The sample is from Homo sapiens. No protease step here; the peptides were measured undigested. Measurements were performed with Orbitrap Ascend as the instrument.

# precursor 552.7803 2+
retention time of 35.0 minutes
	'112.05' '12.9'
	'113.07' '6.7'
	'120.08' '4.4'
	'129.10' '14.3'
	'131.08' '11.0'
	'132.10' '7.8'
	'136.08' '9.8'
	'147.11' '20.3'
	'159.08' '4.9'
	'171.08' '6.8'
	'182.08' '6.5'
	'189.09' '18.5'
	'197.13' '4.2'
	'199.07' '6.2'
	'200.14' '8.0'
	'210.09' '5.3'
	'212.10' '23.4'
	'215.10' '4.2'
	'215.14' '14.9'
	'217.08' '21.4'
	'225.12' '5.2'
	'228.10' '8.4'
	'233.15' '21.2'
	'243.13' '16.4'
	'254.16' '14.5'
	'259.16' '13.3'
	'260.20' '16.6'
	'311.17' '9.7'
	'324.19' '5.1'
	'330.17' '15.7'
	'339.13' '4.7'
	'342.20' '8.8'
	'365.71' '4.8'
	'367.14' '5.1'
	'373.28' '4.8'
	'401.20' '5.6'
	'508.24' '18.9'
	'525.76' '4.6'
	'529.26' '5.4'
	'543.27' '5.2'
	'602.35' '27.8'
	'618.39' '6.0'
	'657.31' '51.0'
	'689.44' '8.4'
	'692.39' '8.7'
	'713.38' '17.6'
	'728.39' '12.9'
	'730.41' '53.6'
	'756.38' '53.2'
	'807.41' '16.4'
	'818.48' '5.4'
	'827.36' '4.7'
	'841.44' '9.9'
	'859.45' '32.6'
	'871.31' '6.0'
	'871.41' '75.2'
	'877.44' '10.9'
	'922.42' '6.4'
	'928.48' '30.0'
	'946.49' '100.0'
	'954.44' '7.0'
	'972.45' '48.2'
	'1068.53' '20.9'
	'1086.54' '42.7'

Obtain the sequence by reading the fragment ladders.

The neutral mass is 1103.546 Da for the 2+ precursor at m/z 552.7803.

y series, read from the C-terminus, beginning at water plus a proton (19.018):
y1 147.11: +128.09 = K
y2 260.20: +113.09 = L/I
y3 373.28: +113.08 = L/I
y5 602.35: +229.07 = tentatively D + N, order unknown
y6 730.41: +128.06 = Q
y7 859.45: +129.04 = E
y8 946.49: +87.04 = S
Between the last y ion and the whole peptide (MH+): 158.06 = tentatively A + S, or G + T, order unknown

What the steps support is [gap 158.06]SEQ[gap 229.07]LLK; they leave the rest open. L = Leu or Ile.

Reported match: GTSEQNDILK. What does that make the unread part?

GT accounts for the 158.06 gap (calc. 158.069).
ND accounts for the 229.07 gap (calc. 229.070).
Total: 1103.546 Da calculated, 1103.546 Da from the precursor.

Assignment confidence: 0.99
Interpreted peaks: 129.10 y1-H2O, 131.08 a2, 147.11 y1, 159.08 b2, 228.10 b3-H2O, 260.20 y2, 342.20 DIL internal, 365.71 y6++, 373.28 y3, 602.35 y5, 713.38 y6-NH3, 730.41 y6, 827.36 b8-H2O, 841.44 y7-H2O, 859.45 y7, 928.48 y8-H2O, 946.49 y8
Another precursor seems to contribute: RPM[+15.9949]QQVDTL (2+), giving 132.10 y1, 233.15 y2, 254.16 b2, 401.20 b3, 529.26 b4, 657.31 b5, 756.38 b6, 871.41 b7, 972.45 b8